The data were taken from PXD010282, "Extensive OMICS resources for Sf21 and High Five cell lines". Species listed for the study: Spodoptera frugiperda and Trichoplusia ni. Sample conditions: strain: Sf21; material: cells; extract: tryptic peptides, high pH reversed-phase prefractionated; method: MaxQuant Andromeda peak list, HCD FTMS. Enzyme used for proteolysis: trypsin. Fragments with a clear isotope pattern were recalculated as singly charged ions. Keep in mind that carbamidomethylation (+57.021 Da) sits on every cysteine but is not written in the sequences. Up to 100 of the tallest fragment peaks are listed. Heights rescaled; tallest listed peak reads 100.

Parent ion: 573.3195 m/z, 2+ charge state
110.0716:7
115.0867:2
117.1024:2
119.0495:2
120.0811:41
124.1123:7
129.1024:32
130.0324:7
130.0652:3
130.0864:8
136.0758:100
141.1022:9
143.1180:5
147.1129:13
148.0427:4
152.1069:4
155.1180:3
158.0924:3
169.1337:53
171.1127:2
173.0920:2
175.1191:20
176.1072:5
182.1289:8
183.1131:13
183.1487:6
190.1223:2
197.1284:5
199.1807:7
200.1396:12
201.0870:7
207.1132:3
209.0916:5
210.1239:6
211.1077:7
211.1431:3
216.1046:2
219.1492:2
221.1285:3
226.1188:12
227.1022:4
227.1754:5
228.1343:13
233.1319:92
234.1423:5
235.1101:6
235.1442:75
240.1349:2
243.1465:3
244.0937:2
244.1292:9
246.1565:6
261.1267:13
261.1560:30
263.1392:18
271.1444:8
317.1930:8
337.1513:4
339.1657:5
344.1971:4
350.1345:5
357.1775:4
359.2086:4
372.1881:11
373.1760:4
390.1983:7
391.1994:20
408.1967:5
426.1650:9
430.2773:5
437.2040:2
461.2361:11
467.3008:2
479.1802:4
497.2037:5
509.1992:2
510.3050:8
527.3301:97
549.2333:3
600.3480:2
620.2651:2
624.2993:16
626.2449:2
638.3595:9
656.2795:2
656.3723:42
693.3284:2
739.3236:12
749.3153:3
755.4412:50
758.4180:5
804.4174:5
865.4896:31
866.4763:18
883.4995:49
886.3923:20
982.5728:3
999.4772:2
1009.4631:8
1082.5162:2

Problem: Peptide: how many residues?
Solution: A total of 10 residues.

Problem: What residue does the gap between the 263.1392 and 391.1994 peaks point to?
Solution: gap=128.0602; residue=glutamine (Q); residue mass=128.0586

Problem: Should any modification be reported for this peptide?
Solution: No reportable modification.

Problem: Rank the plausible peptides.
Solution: YVQVEPLAAR
Estimated probability: 99%
Next best: none in contention

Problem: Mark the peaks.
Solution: 136.0758 imm(Y); 158.0924 y1-NH3; 175.1191 y1; 183.1487 internal PL-CO; 200.1396 internal VQ-CO; 209.0916 internal EP-H2O; 211.1431 internal PL; 227.1022 internal EP; 228.1343 internal VQ; 235.1442 a2; 246.1565 y2; 263.1392 b2; 317.1930 y3; 339.1657 internal QVE-H2O; 357.1775 internal QVE; 391.1994 b3; 430.2773 y4; 510.3050 y5-NH3; 527.3301 y5; 638.3595 y6-H2O; 656.3723 y6; 755.4412 y7; 865.4896 y8-H2O; 866.4763 y8-NH3; 883.4995 y8; 982.5728 y9

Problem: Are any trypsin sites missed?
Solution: None present.

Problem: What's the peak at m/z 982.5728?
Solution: The identity of the m/z 982.5728 peak is y9: the last 9 residues (VQVEPLAAR), charge 1+.

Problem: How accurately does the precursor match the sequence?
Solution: Calculation gives m/z 573.3193, hence an error of +0.3 ppm.

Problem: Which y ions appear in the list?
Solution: y1, y2, y3, y4, y5, y6, y7, y8 and y9.